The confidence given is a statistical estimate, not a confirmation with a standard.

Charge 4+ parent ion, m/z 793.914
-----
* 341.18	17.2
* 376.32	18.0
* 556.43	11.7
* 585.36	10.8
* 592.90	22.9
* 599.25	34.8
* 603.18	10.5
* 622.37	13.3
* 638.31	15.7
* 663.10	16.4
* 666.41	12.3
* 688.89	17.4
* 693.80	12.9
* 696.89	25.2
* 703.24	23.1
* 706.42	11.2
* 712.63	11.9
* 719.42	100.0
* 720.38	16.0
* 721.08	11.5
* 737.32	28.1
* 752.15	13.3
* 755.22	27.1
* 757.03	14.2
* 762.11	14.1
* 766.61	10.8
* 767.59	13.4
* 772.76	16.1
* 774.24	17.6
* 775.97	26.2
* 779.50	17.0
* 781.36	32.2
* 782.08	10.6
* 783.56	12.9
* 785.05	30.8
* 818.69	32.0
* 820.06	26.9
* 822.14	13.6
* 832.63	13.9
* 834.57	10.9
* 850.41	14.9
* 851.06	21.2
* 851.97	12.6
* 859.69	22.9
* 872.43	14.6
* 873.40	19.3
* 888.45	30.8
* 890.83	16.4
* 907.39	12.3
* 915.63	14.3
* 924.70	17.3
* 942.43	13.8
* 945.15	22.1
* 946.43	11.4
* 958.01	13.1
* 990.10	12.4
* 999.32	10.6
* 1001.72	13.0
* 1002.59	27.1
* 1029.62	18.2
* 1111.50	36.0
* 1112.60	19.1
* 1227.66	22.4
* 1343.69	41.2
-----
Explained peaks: {"y3 +PPQ": 341.18, "y6 +PAL": 622.37, "y7 +P": 719.42, "y8 +L": 832.63, "b7": 1029.62, "b9 +WQ": 1343.69, "b19++": 1227.66, "a3": 556.43, "b6 or y9-H2O": 942.43, "y7 13C": 720.38}
Match: [TMT6plex]-ILQTQESWQPMQPTPSMQLPPALPPQ
Confidence in the match: fairly high
Chemical formula: C140[13C]4H227N34[15N]O41S2; Explained intensity: 21%; Backbone bonds with an ion: 6 of 25

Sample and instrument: The biological source of the sample is Homo sapiens. Sample details: fraction: 17. Digested with trypsin. Instrument used: Orbitrap Fusion Lumos. Fragmentation used: CID. The fragment scans are low resolution (about ±0.5 m/z).